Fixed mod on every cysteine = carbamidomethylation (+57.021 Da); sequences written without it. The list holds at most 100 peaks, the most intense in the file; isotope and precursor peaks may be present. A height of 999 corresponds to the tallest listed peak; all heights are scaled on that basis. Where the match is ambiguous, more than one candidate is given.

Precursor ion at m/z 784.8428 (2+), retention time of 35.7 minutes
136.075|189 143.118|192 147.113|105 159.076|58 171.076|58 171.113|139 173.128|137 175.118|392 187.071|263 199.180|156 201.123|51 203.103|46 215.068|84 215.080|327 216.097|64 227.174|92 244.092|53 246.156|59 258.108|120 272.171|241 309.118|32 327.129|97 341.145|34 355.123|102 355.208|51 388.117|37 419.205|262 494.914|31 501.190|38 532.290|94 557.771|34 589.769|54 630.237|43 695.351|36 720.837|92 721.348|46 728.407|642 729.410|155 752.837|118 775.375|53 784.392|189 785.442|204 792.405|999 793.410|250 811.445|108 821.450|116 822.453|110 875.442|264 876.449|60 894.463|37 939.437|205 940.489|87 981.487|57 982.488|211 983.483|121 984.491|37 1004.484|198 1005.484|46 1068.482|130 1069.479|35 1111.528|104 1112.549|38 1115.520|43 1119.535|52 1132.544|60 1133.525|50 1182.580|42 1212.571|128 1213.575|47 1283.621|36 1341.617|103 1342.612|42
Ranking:
- ADGEQEM[+15.9949]PYIM[+15.9949]PR	very high
PTMs: oxidation on M7 and oxidation on M11
Molecular formula: C65H101N17O24S2
Theoretical neutral mass: 1567.6647 Da
Precursor error: +4.1 ppm
Backbone bonds with an ion: 10 of 12
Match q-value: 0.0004
Neutral mass: 1567.671 Da
Order taken from the database: A1-D2, E4-Q5
Annotated peaks: 175.118 -> y1 +R | 272.171 -> y2 +P | 419.205 -> y3 +M[+15.9949] | 532.290 -> y4 +I | 695.351 -> y5 +Y | 792.405 -> y6 +P | 939.437 -> y7 +M[+15.9949] | 1068.482 -> y8 +E | 187.071 -> b2 +AD | 244.092 -> b3 +G | 501.190 -> b5 +EQ | 630.237 -> b6 +E | 355.208 -> y3-CH4SO | 728.407 -> y6-CH4SO | 775.375 -> y6-NH3 | 875.442 -> y7-CH4SO | 1004.484 -> y8-CH4SO | 1132.544 -> y9-CH4SO | 589.769 -> y9-H2O^2 | 355.123 -> b4-H2O | 159.076 -> a2 | 216.097 -> a3 | 752.837 -> prec-CH4SO^2 | 258.108 -> int. EQ | 136.075 -> immonium Y | 729.410 -> y6-CH4SO 13C | 793.410 -> y6 13C | 876.449 -> y7-CH4SO 13C | 1005.484 -> y8-CH4SO 13C | 1069.479 -> y8 13C

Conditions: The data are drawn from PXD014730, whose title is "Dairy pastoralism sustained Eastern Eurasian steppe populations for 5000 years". Ancient dental calculus from individuals at archaeological sites in the Eastern Eurasian steppe was analysed by shotgun proteomics to detect dietary milk proteins. The aim was to date the onset of ruminant and horse dairying across about 5000 years. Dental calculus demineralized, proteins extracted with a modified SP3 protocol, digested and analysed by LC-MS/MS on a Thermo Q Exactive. Experimental condition: organism: Homo sapiens (ancient); material: dental calculus; extract: demineralized, SP3 protein extraction. Digestion enzyme: trypsin. Note that the instrument was Q Exactive.